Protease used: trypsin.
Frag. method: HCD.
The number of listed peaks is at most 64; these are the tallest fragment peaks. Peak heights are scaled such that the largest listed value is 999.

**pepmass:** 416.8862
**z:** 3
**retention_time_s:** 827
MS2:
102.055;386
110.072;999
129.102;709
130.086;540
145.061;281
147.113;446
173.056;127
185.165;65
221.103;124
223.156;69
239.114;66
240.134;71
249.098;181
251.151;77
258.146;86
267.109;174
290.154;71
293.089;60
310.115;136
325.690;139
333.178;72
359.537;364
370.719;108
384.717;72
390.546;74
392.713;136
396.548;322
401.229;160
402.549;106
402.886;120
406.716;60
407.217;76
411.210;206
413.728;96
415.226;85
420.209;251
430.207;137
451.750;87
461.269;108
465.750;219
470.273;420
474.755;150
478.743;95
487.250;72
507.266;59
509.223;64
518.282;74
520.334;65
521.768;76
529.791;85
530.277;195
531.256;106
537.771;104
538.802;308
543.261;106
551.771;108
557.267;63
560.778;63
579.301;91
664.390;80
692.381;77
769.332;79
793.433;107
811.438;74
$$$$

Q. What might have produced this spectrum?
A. (carb)-EHLRIHSGEK - high

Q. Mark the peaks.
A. y1+ (147.113), y3+ (333.178), y4+ (420.209), y5+ (557.267), y7++ (413.728), y8++ (470.273), y9++ (538.802), y9+++ (359.537), b1+ (173.056), b2+ (310.115), b4+ (579.301), b4++ (290.154), b5+ (692.381), b6++ (415.226), b8++ (487.250), b9++ (551.771), y1-H2O+ (129.102), y1-NH3+ (130.086), y2-H2O+ (258.146), y8-H2O++ (461.269), y9-H2O++ (529.791), b6-H2O+ (811.438), b6-NH3++ (406.716), b8-NH3++ (478.743), b9-NH3++ (543.261), a1+ (145.061), a5+ (664.390), prec-NH3+++ (411.210), int(HL-CO) (223.156), int(HL) (251.151), int(HLRI) (520.334), E immonium (102.055), H immonium (110.072)